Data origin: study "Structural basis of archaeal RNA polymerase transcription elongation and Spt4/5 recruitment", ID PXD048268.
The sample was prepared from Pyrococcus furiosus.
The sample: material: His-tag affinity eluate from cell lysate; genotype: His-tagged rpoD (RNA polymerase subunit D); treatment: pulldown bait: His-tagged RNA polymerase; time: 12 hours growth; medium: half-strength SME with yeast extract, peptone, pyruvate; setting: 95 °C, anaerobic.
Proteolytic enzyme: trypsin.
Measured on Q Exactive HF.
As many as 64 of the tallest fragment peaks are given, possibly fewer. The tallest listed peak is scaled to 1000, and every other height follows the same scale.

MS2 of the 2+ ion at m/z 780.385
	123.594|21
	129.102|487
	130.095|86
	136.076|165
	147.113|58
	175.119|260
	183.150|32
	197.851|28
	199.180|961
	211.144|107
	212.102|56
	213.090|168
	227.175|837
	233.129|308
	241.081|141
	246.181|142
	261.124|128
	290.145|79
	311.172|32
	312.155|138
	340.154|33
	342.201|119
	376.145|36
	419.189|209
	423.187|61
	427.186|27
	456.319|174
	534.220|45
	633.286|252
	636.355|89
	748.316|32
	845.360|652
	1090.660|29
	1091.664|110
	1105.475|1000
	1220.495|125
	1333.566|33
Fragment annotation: 1105.475 y9, 199.180 a2, 227.175 b2, 845.360 y7, 233.129 int. PY-CO, 175.119 y1, 633.286 y5, 419.189 y3, 136.076 Y immonium, 312.155 int. PDV, 261.124 int. PY, 1220.495 y10, 342.201 int. LID, 290.145 y2, 423.187 y7²⁺, 534.220 y4, 1333.566 y11, 748.316 y6
Shortlist:
1. ILIDPYPDVDEDR (confidence 99%)
PTMs: none
Formula: C69H106N16O25
Explained intensity: 74%
Bonds covered: 10 of 12
Protein match: UPF0173 protein PF0020 (PF0020, P81414)
Location: 20-32
Measured neutral mass: 1558.755 Da
Order not fixed by the main ion series: P5-Y6